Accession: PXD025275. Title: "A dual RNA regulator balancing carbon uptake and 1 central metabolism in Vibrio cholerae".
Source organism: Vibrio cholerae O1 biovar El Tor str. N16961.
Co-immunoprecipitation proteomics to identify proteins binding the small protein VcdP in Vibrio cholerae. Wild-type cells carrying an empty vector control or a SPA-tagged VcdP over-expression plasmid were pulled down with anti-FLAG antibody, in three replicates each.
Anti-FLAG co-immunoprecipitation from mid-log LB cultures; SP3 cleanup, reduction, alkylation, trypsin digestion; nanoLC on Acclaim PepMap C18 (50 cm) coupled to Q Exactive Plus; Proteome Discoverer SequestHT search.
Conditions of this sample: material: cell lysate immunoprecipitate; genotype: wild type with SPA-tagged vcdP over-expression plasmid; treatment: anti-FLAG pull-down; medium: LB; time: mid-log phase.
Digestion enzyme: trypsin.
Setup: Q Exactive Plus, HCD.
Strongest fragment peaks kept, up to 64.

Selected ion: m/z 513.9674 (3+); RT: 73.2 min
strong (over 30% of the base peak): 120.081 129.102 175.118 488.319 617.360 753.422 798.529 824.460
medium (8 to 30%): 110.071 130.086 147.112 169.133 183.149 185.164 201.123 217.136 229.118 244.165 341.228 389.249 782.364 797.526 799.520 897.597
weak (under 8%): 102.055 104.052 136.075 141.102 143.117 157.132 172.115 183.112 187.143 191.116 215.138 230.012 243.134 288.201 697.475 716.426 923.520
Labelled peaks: 175.118: y1 +R, 288.201: y2 +L, 389.249: y3 +T, 488.319: y4 +V, 617.360: y5 +E, 716.426: y6 +V, 341.228: b3 +AIR, 753.422: b7, 824.460: b8 +A, 923.520: b9 +V, 157.132: a2, 183.112: int(LS-H2O), 187.143: int(TL-CO), 201.123: int(LS), 215.138: int(TL), 229.118: int(VE), 102.055: imm(E)
Best hit: AIRPLSDAVEVTLR
Confidence in the match: very strong
Modifications: none
Calculated monoisotopic mass: 1538.8780 Da
Intensity explained: 53%
From protein: Protein translocase subunit SecD (secD, Q9KTY7)
Residues: 167-180
Organism: Vibrio cholerae
Measured neutral mass: 1538.880 Da
Residues the ladder does not order: A1-R3, P4-D7